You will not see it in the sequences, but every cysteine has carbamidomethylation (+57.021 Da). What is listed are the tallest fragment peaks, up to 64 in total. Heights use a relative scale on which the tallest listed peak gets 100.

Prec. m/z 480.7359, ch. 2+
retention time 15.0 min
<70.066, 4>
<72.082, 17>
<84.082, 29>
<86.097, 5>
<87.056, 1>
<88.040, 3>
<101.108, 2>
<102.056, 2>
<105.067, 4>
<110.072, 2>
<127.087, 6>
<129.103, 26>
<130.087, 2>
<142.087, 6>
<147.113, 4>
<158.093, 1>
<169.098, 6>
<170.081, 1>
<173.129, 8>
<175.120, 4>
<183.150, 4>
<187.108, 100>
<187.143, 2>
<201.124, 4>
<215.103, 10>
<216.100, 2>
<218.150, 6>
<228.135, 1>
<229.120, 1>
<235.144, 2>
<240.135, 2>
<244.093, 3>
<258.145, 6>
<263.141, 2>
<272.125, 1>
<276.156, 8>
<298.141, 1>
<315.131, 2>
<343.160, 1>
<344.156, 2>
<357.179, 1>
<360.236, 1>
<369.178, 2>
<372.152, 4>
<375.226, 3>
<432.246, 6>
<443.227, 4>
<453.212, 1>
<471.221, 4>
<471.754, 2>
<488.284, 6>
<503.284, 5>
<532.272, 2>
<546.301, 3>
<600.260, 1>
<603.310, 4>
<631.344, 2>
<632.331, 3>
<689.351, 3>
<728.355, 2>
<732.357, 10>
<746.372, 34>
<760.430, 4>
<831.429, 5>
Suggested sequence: DVGGEAGVEK
How sure: 99%
Other contenders: none
Modified residues: none; Calculated mass: 959.4560 Da; Taxon: Gibberella zeae
Explained peaks: 187.11 (a2); 746.37 (y8); 84.08 (immonium K-NH3); 129.10 (y1-H2O); 72.08 (immonium V); 215.10 (b2); 276.16 (y2); 432.25 (y4); 258.15 (y2-H2O); 503.28 (y5); 147.11 (y1); 201.12 (int(VE-CO)); 632.33 (y6); 88.04 (a1); 689.35 (y7); 244.09 (int(GGE)); 375.23 (y3); 102.06 (immonium E); 315.13 (int(GGEA)); 101.11 (immonium K); 728.36 (y8-H2O); 130.09 (y1-NH3); 343.16 (int(VGGE)); 272.13 (b3); 229.12 (int(VE)); 357.18 (int(EAGV)); 228.14 (int(AGV))

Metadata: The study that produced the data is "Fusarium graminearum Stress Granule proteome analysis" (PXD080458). The sample was sourced from Fusarium graminearum. The study characterises heat shock-induced stress granule-like structures in the wheat pathogen Fusarium graminearum, using purification followed by RNA-seq and proteomics. Proteins in the stress granule-enriched fraction were compared with whole-cell lysate under heat shock to find putative stress granule components, such as the mRNA export factor FgYra1. Sample details: extract: stress granule-enriched fraction. The digestion used trypsin. The mass spectrometer was Q Exactive.